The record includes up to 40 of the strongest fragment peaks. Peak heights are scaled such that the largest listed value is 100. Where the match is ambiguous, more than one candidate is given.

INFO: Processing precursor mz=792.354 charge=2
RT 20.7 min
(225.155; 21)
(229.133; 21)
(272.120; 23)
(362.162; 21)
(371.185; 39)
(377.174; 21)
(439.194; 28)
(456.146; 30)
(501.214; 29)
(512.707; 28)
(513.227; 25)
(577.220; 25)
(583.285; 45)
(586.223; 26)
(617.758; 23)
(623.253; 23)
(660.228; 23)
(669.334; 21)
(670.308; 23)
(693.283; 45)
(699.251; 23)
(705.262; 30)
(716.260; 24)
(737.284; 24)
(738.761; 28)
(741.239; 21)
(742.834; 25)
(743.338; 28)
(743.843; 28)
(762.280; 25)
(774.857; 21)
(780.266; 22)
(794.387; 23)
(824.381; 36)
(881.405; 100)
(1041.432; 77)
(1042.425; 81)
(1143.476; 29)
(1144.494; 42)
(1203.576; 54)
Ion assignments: 583.285 -> y4; 670.308 -> y5 +S; 824.381 -> y7 +PG; 881.405 -> y8 +G; 1041.432 -> y9 +C[+57.0215]; 693.283 -> y13^2; 371.185 -> b4; 512.707 -> y9-NH3^2; 272.120 -> int(VDG)
Proposed peptide: VVDGATC[+57.0215]GPGSYC[+57.0215]LK (90%)
Mods: carbamidomethylation on C7 and carbamidomethylation on C13 | Elemental formula: C66H106N18O23S2 | Backbone bonds with an ion: 7 of 14 | Measured neutral mass: 1582.693 Da

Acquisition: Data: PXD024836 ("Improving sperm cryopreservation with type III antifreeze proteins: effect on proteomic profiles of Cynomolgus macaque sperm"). Enzymatic digestion was performed using trypsin. Instrument for these spectra: timsTOF Pro.